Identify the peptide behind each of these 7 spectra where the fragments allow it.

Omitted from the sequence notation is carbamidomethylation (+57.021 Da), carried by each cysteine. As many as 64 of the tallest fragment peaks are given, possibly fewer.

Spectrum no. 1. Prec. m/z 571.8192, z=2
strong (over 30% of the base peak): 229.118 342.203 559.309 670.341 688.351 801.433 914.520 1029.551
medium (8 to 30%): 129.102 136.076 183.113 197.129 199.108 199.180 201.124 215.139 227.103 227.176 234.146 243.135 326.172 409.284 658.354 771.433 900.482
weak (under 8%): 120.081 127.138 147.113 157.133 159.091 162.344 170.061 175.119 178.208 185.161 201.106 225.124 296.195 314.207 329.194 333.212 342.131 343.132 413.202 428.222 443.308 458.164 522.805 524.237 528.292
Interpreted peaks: 147.113: y1, 234.146: y2, 333.212: y3, 559.309: y5, 688.351: y6, 801.433: y7, 914.520: y8, 1029.551: y9, 229.118: b2, 342.203: b3, 129.102: y1-H2O, 670.341: y6-H2O, 201.124: a2, 314.207: a3, 199.108: EP-CO internal, 199.180: LI-CO internal, 215.139: IE-CO internal, 225.124: IE-H2O internal, 227.103: EP internal, 227.176: LI internal, 243.135: IE internal, 326.172: PEV internal, 413.202: PEVS internal
Proposed sequence: LDLIEPEVSK, 99%

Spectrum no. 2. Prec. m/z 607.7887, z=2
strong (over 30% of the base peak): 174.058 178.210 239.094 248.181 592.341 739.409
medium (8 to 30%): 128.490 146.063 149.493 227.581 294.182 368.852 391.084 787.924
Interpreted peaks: 294.182: y2, 592.341: y5, 739.409: y6, 174.058: b1, 146.063: a1
Proposed sequence: (+42.01)-MGNMFANLFK, 90%

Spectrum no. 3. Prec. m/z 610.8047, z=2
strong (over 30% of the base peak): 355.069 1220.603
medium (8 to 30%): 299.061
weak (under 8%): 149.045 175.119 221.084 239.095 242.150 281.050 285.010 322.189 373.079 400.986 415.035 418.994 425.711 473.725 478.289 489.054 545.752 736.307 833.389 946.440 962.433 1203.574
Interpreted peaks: 175.119: y1, 322.189: y2, 478.289: y3, 425.711: y6++, 242.150: b2, 833.389: y6-NH3, 962.433: y7-NH3, 545.752: y8-NH3++, 1220.603: parent
Proposed sequence: LQEEQDRFR, 90%

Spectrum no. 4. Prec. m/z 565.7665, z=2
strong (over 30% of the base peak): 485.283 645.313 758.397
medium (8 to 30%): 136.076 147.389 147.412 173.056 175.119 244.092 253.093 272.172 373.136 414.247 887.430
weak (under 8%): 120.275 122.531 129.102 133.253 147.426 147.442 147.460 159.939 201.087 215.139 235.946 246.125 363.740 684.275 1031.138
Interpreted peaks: 175.119: y1, 414.247: y4, 485.283: y5, 645.313: y6, 758.397: y7, 173.056: b2, 244.092: b3, 373.136: b4, 201.087: AE internal
Proposed sequence: DGAELCAPAAR, 99%

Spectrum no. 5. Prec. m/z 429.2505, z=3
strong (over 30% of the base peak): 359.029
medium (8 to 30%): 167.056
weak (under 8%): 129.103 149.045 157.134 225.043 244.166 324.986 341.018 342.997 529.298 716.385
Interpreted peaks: 244.166: y2, 529.298: y5, 129.103: y1-H2O
Proposed sequence: KVELSVTPSTPK, 60%

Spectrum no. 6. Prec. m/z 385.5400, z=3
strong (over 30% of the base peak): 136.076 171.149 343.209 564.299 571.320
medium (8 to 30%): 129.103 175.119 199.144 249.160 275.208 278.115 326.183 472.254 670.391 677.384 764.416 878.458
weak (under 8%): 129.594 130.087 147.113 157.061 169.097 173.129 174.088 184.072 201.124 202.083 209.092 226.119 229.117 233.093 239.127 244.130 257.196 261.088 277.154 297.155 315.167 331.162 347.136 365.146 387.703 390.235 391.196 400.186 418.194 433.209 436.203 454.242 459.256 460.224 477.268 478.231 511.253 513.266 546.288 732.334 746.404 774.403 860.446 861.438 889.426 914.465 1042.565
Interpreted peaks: 147.113: y1, 275.208: y2, 390.235: y3, 477.268: y4, 564.299: y5, 677.384: y6, 764.416: y7, 878.458: y8, 277.154: b2, 391.196: b3, 478.231: b4, 129.103: y1-H2O, 130.087: y1-NH3, 257.196: y2-H2O, 129.594: y2-NH3++, 459.256: y4-H2O, 546.288: y5-H2O, 746.404: y7-H2O, 860.446: y8-H2O, 861.438: y8-NH3, 460.224: b4-H2O, 249.160: a2, 297.155: NSL-H2O internal, 315.167: NSL internal, 331.162: SDK internal, 347.136: YNS-H2O internal, 365.146: YNS internal, 418.194: SSDK internal, 136.076: imm. Y
Proposed sequence: LYNSLSSDKK, 99%

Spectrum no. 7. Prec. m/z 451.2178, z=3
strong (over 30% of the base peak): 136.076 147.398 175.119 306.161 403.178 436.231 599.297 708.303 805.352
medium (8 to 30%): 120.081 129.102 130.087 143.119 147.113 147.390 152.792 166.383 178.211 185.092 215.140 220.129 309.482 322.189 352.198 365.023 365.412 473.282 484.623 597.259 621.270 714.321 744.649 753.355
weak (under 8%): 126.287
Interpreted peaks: 175.119: y1, 322.189: y2, 436.231: y3, 599.297: y4, 714.321: y5, 215.140: b2, 352.198: b3, 753.355: b7, 120.081: imm. F, 136.076: imm. Y
Proposed sequence: TIHGTQDYNFR, 99%

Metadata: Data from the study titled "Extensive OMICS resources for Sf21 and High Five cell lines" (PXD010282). The study's record names Spodoptera frugiperda and Trichoplusia ni. Protease for the digest: trypsin. The software merged each recognised isotope cluster into one peak at charge 1.